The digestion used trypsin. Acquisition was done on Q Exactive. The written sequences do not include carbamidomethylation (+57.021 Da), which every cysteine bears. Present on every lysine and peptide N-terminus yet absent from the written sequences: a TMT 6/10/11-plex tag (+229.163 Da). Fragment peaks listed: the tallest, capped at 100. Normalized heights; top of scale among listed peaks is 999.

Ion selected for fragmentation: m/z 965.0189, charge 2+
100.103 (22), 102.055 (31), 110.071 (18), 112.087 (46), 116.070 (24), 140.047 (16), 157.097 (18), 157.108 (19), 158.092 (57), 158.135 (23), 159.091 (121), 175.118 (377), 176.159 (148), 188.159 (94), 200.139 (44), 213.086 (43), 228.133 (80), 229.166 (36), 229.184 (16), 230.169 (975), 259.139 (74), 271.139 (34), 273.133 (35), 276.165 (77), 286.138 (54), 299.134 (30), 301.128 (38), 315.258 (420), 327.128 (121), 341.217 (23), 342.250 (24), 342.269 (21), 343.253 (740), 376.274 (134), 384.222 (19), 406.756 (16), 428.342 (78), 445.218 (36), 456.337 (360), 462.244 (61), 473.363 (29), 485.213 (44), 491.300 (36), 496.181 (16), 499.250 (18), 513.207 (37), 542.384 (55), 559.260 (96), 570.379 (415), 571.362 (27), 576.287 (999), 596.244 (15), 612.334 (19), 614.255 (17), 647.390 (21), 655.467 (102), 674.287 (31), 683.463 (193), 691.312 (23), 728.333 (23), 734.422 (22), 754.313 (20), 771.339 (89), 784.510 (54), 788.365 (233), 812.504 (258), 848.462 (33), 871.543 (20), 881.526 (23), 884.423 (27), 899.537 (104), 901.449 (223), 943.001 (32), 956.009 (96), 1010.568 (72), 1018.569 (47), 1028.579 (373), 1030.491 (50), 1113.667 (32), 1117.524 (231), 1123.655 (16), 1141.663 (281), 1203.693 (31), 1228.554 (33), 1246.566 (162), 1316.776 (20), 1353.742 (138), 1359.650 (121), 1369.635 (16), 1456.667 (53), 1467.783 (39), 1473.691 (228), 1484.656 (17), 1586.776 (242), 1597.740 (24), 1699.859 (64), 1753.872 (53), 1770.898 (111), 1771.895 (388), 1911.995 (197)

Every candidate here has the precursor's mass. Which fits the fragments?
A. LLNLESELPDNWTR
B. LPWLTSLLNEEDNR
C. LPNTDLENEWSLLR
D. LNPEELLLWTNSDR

Candidate A: LLNLESELPDNWTR. Matched b and y fragment ions: 24 for A, 3 for B, 3 for C and 3 for D.

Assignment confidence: 99%
What each peak is: y1 = 175.118 | y2 = 276.165 | y3 = 462.244 | y4 = 576.287 | y5 = 691.312 | y6 = 788.365 | y7 = 901.449 | y8 = 1030.491 | y9 = 1117.524 | y9^2 = 559.260 | y10 = 1246.566 | y11 = 1359.650 | y12 = 1473.691 | y13 = 1586.776 | b1 = 343.253 | b2 = 456.337 | b3 = 570.379 | b4 = 683.463 | b5 = 812.504 | b6 = 899.537 | b7 = 1028.579 | b8 = 1141.663 | b10 = 1353.742 | b11 = 1467.783 | y1-18 = 157.108 | y1-17 = 158.092 | y2-17 = 259.139 | y3-17 = 445.218 | y5-17 = 674.287 | y6-17 = 771.339 | y7-17 = 884.423 | y10-18 = 1228.554 | y12-17 = 1456.667 | b6-18 = 881.526 | b7-18 = 1010.568 | b8-18 = 1123.655 | a1 = 315.258 | a2 = 428.342 | a3 = 542.384 | a4 = 655.467 | a5 = 784.510 | a6 = 871.543 | a8 = 1113.667 | p-18^2 = 956.009 | internal LN-28 = 200.139 | internal PD = 213.086 | internal LN = 228.133 | internal NW-28 = 273.133 | internal NW = 301.128 | internal PDN = 327.128 | internal LNL = 341.217 | internal PDNW = 513.207 | internal PDNWT = 614.255 | E immonium = 102.055 | R-17 immonium = 112.087 | W immonium = 159.091 | cleaved tag = 230.169